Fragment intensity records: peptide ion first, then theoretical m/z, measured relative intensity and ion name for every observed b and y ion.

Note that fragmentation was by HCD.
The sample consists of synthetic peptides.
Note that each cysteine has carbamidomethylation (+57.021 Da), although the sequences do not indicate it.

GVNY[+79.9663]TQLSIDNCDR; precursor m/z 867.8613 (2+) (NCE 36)
136.07 1 Y immonium
157.10 14 b2
175.12 33 y1
271.14 21 b3
290.15 3 y2
450.18 11 y3
514.17 18 b4
564.22 59 y4
615.22 3 b5
679.25 37 y5
792.33 25 y6
879.36 100 y7
992.45 48 y8
1120.51 23 y9
1221.55 39 y10
1464.58 3 y11

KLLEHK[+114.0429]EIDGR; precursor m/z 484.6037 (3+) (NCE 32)
175.12 5 y1
232.14 100 y2
242.19 5 b2
311.19 3 b5++
347.17 23 y3
355.27 3 b3
416.22 10 y6++
432.26 5 b6++
460.25 41 y4
484.75 73 y7++
496.78 6 b7++
549.27 21 y8++
589.29 61 y5
605.81 86 y9++
610.84 8 b9++
621.37 17 b5
662.35 99 y10++
831.43 36 y6
968.49 12 y7
1097.53 8 y8

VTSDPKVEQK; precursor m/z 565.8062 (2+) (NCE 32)
147.11 45 y1
201.12 57 b2
275.17 14 y2
364.72 48 y6++
403.18 17 b4
465.75 23 y8++
503.28 14 y4
516.27 49 y9++
628.33 5 b6
727.40 5 b7
728.43 100 y6
843.46 5 y7
856.44 15 b8
930.49 40 y8
1031.54 9 y9